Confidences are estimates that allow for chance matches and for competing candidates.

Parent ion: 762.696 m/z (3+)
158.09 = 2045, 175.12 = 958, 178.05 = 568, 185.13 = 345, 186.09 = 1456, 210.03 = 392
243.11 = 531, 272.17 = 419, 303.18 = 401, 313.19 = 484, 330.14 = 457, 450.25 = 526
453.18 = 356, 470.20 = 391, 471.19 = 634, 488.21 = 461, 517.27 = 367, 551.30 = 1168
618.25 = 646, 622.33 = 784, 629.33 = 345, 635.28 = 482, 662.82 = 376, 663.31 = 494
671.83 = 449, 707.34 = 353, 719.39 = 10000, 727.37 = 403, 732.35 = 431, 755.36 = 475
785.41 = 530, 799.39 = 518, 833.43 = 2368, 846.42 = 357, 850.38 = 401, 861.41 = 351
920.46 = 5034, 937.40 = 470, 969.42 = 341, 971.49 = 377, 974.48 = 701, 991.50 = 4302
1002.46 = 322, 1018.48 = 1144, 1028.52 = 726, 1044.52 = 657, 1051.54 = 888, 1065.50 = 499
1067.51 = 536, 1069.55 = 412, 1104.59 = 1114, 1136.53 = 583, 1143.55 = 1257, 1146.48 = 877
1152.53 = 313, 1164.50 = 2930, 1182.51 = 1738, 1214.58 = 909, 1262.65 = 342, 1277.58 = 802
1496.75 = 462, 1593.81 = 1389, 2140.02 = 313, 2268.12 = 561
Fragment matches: {"175.12": "y1 +R", "303.18": "y2 +Q", "450.25": "y3 +F", "551.30": "y4 +T", "622.33": "y5 +A", "719.39": "y6 +P", "833.43": "y7 +N", "920.46": "y8 +S", "991.50": "y9 +A", "1104.59": "y10 +L", "1262.65": "y12 +GT", "186.09": "b2 +[Carbamidomethyl]-GA", "243.11": "b3 +G", "330.14": "b4 +S", "488.21": "b6 +SA", "635.28": "b7 +F", "850.38": "b9 +SQ", "937.40": "b10 +S", "1182.51": "b13 +SGT", "974.48": "y9-17", "470.20": "b6-18", "1164.50": "b13-18", "1277.58": "b14-18", "158.09": "a2", "1143.55": "parent^2", "185.13": "internal LA"}
Sequence: [Carbamidomethyl]-GAGSSAFSQSSGTLASNPATFQR
Probability: 65%

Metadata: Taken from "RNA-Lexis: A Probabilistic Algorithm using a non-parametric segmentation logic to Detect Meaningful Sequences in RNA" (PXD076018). The material is from Homo sapiens. The digestion used trypsin. The instrument used was Orbitrap Exploris 480. Processing: isotope clusters collapsed and converted to charge 1; other peaks left as measured.